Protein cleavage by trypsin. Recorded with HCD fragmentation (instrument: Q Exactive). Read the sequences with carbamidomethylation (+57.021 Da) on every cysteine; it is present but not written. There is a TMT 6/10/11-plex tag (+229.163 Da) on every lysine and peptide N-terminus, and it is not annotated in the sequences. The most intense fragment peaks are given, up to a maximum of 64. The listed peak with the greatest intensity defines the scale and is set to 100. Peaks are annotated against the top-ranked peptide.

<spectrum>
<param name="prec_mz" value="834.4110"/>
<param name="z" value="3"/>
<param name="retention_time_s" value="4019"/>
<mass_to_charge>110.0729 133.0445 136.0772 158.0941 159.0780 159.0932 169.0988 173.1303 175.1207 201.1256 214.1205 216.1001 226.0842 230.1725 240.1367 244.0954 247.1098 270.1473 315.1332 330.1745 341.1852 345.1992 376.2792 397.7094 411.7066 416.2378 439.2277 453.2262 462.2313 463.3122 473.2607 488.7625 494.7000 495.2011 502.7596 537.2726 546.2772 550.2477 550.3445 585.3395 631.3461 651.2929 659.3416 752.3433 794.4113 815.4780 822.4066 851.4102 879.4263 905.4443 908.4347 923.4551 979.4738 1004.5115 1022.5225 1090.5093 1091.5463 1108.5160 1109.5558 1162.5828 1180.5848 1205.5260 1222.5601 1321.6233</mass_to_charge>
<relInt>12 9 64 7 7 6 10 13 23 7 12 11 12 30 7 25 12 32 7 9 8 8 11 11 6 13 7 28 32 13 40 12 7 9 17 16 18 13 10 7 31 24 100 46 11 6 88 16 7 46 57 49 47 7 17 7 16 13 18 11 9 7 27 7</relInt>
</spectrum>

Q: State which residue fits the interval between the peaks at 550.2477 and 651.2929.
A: The gap amounts to 101.0452; the matching residue is threonine (T) at residue mass 101.0477.

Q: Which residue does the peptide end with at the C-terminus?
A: Arginine, written R.

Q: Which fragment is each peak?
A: y1 +R at 175.1207; y4 +CNT at 550.2477; y5 +T at 651.2929; y6 +T at 752.3433; y7 +V at 851.4102; y8 +G at 908.4347; y9 +A at 979.4738; y10 +E at 1108.5160; y11 +N at 1222.5601; y12 +V at 1321.6233; b1 +D at 345.1992; b2 +A at 416.2378; b3 +G at 473.2607; b4 +W at 659.3416; b5 +Y at 822.4066; b6 +T at 923.4551; b7 +V at 1022.5225; b8 +S at 1109.5558; b9 +A at 1180.5848; y1-NH3 at 158.0941; y10-H2O at 1090.5093; y11-NH3 at 1205.5260; b6-H2O at 905.4443; b7-H2O at 1004.5115; b8-H2O at 1091.5463; b9-H2O at 1162.5828; a4 at 631.3461; a5 at 794.4113; internal SA at 159.0780; internal TV-CO at 173.1303; internal TV at 201.1256; internal VN at 214.1205; internal NT at 216.1001; internal NE-H2O at 226.0842; internal NE at 244.0954; internal NEA at 315.1332; immonium C(cam) at 133.0445; immonium Y at 136.0772; immonium W at 159.0932; whole tag at 230.1725

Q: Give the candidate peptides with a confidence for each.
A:
1. DAGWYTVSAVNEAGVTTCNTR (99%)